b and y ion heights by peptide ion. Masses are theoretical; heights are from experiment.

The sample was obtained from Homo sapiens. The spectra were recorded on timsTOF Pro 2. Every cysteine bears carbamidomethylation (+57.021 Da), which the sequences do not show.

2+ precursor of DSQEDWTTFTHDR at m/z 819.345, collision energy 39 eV
290.146 [57] "y_2"
427.205 [100] "y_3"
460.167 [31] "b_4"
528.253 [81] "y_4"
575.194 [68] "b_5"
675.321 [15] "y_5"
776.369 [15] "y_6"
877.416 [28] "y_7"
1063.496 [88] "y_8"
1178.522 [14] "y_9"
1307.565 [81] "y_10"
1348.544 [96] "b_11"

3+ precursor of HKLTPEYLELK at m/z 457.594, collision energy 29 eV
260.197 [100] "y_2"
379.245 [80] "b_3"
389.239 [33] "y_3"
480.293 [53] "b_4"
502.324 [39] "y_4"
665.387 [28] "y_5"
706.388 [72] "b_6"
869.452 [75] "b_7"

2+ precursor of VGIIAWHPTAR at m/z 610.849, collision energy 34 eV
246.156 [17] "y_2"
270.181 [5] "b_3"
347.204 [11] "y_3"
444.257 [100] "y_4"
454.302 [51] "b_5"
581.315 [31] "y_5"
640.382 [12] "b_6"
767.395 [60] "y_6"
777.441 [18] "b_7"
838.432 [46] "y_7"
951.516 [35] "y_8"
1064.600 [11] "y_9"
1121.621 [11] "y_10"

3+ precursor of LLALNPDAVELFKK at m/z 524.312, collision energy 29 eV
298.213 [62] "b_3"
422.276 [100] "y_3"
523.798 [56] "y_9++"
535.360 [12] "y_4"
580.819 [38] "y_10++"
664.403 [31] "y_5"
763.471 [47] "y_6"
834.508 [35] "y_7"
949.535 [14] "y_8"
1046.588 [12] "y_9"

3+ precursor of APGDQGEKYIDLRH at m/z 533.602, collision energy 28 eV
425.262 [67] "y_3"
472.769 [38] "y_7++"
540.289 [100] "y_4"
565.801 [55] "y_9++"
587.772 [82] "b_11++"
653.373 [22] "y_5"
655.268 [20] "b_7"
715.855 [30] "y_12++"
764.381 [29] "y_13++"
816.436 [10] "y_6"

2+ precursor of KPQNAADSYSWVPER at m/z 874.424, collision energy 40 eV
354.214 [22] "b_3"
401.214 [98] "y_3"
539.294 [43] "b_5"
686.362 [51] "y_5"
725.358 [100] "b_7"
773.394 [27] "y_6"
812.390 [20] "b_8"
975.453 [22] "b_9"
1023.489 [20] "y_8"
1138.516 [47] "y_9"
1209.553 [47] "y_10"
1280.591 [43] "y_11"
1347.633 [100] "b_12"
1394.634 [88] "y_12"
1619.745 [24] "y_14"

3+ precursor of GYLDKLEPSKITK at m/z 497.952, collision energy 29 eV
245.173 [21] "y_4++"
248.160 [25] "y_2"
337.216 [67] "y_6++"
361.245 [9] "y_3"
458.279 [23] "y_8++"
489.340 [36] "y_4"
522.327 [60] "y_9++"
576.372 [9] "y_5"
577.298 [17] "b_5"
579.840 [44] "y_10++"
636.382 [18] "y_11++"
673.424 [100] "y_6"
690.382 [58] "b_6"
802.467 [52] "y_7"
819.425 [20] "b_7"
915.551 [19] "y_8"
1043.646 [17] "y_9"
1158.673 [37] "y_10"

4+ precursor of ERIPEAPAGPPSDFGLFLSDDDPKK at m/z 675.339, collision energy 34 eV
275.208 [33] "y_2"
286.151 [14] "b_2"
372.261 [80] "y_3"
397.214 [30] "b_7++"
399.235 [34] "b_3"
432.732 [33] "b_8++"
459.232 [6] "y_8++"
461.243 [36] "b_9++"
487.287 [6] "y_4"
496.288 [35] "b_4"
589.309 [6] "y_10++"
602.314 [13] "y_5"
625.330 [68] "b_5"
696.367 [100] "b_6"
717.341 [25] "y_6"
804.373 [38] "y_7"
840.909 [19] "y_15++"
864.457 [12] "b_8"
889.436 [33] "y_16++"
891.446 [14] "b_17++"
917.457 [27] "y_8"
917.947 [13] "y_17++"
921.479 [24] "b_9"
953.465 [11] "y_18++"
1064.526 [7] "y_9"
1177.610 [12] "y_10"
1234.631 [33] "y_11"
1381.700 [16] "y_12"
1634.817 [23] "b_16"

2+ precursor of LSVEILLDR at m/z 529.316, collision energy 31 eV
201.123 [100] "b_2"
516.314 [76] "y_4"
629.398 [71] "y_5"
758.441 [66] "y_6"
857.509 [21] "y_7"
944.541 [61] "y_8"

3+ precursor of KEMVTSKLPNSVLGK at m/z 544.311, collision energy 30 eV
317.218 [29] "y_3"
357.711 [74] "y_7++"
414.253 [12] "y_8++"
416.287 [93] "y_4"
459.260 [12] "b_8++"
503.319 [27] "y_5"
521.816 [28] "y_10++"
572.340 [51] "y_11++"
589.301 [54] "b_5"
617.362 [49] "y_6"
621.874 [67] "y_12++"
676.333 [57] "b_6"
687.395 [45] "y_13++"
714.400 [30] "b_13++"
714.414 [100] "y_7"
751.916 [41] "y_14++"
804.428 [36] "b_7"
827.499 [71] "y_8"
1042.625 [27] "y_10"

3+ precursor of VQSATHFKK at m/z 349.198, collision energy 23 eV
275.208 [44] "y_2"
280.171 [100] "y_4++"
409.730 [20] "y_7++"
422.276 [19] "y_3"
559.335 [10] "y_4"
660.383 [47] "y_5"

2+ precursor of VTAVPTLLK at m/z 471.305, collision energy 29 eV
260.197 [21] "y_2"
373.281 [22] "y_3"
474.329 [18] "y_4"
571.381 [100] "y_5"
670.450 [26] "y_6"
682.413 [13] "b_7"
741.487 [27] "y_7"
842.535 [21] "y_8"